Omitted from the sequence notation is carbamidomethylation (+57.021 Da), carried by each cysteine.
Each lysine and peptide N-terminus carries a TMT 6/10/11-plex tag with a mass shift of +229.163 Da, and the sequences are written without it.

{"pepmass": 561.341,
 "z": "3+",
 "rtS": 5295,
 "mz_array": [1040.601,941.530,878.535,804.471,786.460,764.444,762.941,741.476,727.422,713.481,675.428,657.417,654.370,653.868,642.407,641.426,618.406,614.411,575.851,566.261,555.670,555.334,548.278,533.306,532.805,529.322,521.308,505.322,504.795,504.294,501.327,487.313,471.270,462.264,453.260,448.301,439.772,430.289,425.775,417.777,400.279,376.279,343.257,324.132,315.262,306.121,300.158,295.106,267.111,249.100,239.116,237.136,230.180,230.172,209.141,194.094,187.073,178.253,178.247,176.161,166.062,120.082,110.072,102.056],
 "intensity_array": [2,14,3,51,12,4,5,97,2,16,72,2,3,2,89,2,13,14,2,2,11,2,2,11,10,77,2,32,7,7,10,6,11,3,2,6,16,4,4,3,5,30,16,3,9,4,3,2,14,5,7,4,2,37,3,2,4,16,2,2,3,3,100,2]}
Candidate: IGEIVHEGLEK (almost certain)
Mods: only the fixed ones
Chemical formula: C70[13C]8H130N16[15N]2O22
Calculated monoisotopic mass: 1680.9816 Da
Matched intensity: 91%
Cleavages seen: 10 of 10
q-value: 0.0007
Protein: DUF445 domain-containing protein (Dhaf_4525, B8FWM8)
Organism: Desulfitobacterium hafniense
Order not shown by the fragments: none
Peak annotations:
| m/z | ion |
|---|---|
| 376.279 | y1 |
| 505.322 | y2 |
| 618.406 | y3 |
| 675.428 | y4 |
| 804.471 | y5 |
| 941.530 | y6 |
| 471.270 | y6++ |
| 1040.601 | y7 |
| 343.257 | b1 |
| 400.279 | b2 |
| 529.322 | b3 |
| 642.407 | b4 |
| 741.476 | b5 |
| 878.535 | b6 |
| 439.772 | b6++ |
| 504.294 | b7++ |
| 532.805 | b8++ |
| 653.868 | b10++ |
| 487.313 | y2-H2O |
| 657.417 | y4-H2O |
| 786.460 | y5-H2O |
| 462.264 | y6-H2O++ |
| 315.262 | a1 |
| 501.327 | a3 |
| 614.411 | a4 |
| 713.481 | a5 |
| 555.334 | precursor-H2O+++ |
| 187.073 | int(GE) |
| 209.141 | int(VH-CO) |
| 237.136 | int(VH) |
| 239.116 | int(HE-CO) |
| 249.100 | int(HE-H2O) |
| 267.111 | int(HE) |
| 300.158 | int(GEI) |
| 306.121 | int(HEG-H2O) |
| 324.132 | int(HEG) |
| 102.056 | Imm-E |
| 110.072 | Imm-H |
| 230.172 | tag ion |
| 504.795 | b7++ isotope |
| 533.306 | b8++ isotope |
| 654.370 | b10++ isotope |

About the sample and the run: organism=Desulfitobacterium hafniense DCB-2. Sample details: strain: DCB-2; material: cells; extract: OFF-Gel peptide fraction; fraction: 03. Digestion enzyme: trypsin. Instrument used: Orbitrap Fusion Lumos. Fragmentation used: HCD.